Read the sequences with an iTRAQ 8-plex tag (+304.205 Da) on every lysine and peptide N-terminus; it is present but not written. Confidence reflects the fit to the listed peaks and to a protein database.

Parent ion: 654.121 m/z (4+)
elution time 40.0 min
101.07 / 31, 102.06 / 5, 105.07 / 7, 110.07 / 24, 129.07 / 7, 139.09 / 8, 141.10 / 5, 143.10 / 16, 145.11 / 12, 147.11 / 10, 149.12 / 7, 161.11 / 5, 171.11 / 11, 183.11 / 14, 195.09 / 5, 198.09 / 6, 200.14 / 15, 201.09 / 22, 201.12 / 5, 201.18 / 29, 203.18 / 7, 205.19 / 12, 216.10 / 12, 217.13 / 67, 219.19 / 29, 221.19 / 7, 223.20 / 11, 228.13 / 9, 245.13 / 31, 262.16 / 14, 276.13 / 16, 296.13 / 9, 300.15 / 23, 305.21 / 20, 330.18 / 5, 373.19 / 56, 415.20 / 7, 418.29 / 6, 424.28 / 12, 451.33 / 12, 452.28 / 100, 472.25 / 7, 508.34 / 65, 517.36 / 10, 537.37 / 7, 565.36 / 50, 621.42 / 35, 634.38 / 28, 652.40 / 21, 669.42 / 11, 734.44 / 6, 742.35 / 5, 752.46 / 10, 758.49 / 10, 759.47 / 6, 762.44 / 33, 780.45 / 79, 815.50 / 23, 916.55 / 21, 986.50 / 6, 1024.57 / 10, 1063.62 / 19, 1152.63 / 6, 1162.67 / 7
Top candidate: FLSQPFQVAEVFTGHLGK
Chance of being right: 99%
Mods: only the fixed ones; Chemical formula: C109[13C]14H189N29[15N]2O31; Monoisotopic mass: 2612.4576 Da; Share of listed intensity explained: 77%; Bond coverage: 12 of 17; Observed mass: 2612.455 Da
Fragment assignments: 452.28 [b1]; 780.45 [b4]; 217.13 [PF-CO internal]; 508.34 [y2]; 373.19 [QPF internal]; 565.36 [b2]; 621.42 [y3]; 762.44 [b4-H2O]; 101.07 [immonium Q]; 245.13 [PF internal]; 634.38 [b3-H2O]; 110.07 [immonium H]; 815.50 [y5]; 300.15 [VAE internal]; 201.09 [AE internal]; 652.40 [b3]; 916.55 [y6]; 305.21 [whole tag]; 1063.62 [y7]; 276.13 [FQ internal]; 200.14 [QV-CO internal]; 183.11 [LS-H2O internal]; 424.28 [a1]; 216.10 [SQ internal]; 171.11 [VA internal]; 752.46 [a4]; 1024.57 [b6]; 758.49 [y4]; 228.13 [QV internal]; 296.13 [TGH internal]; 537.37 [a2]; 472.25 [PFQV internal]; 1152.63 [b7]; 198.09 [SQ-H2O internal]; 195.09 [GH internal]; 201.12 [LS internal]; 102.06 [immonium E]

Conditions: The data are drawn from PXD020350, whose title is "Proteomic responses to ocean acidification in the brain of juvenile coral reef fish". The sample is from Acanthochromis polyacanthus. The sample: material: whole brain; time: juvenile, 5 weeks old; extract: protein, tryptic peptides, SCX fractionated; mixed channels: control and elevated CO2 (short-term, long-term, inter-generational) for sensitive and tolerant parental phenotypes. Protein cleavage by trypsin. Measurements were performed with Q Exactive HF as the instrument.